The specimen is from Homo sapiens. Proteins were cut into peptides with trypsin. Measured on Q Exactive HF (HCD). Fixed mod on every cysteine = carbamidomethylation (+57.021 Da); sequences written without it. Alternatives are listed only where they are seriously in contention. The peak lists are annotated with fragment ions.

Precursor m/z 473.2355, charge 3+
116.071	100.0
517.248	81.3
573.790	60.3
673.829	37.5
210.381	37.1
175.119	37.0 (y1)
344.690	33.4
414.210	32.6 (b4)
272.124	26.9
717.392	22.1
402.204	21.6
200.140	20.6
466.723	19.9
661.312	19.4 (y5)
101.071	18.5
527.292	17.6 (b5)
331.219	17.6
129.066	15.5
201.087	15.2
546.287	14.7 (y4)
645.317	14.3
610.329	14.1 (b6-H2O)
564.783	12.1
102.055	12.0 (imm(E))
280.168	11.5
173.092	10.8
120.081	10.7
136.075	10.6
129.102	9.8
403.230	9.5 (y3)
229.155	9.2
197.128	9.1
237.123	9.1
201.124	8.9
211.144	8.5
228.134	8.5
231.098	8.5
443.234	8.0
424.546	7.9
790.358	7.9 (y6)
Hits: {"RAGELTEDE[Methyl]VER": "85%", "other": "15%"}
PTMs: methylation on E9
Formula: C57H96N18O24
Matched intensity: 19%
Taxon: Homo sapiens
Observed mass: 1416.685 Da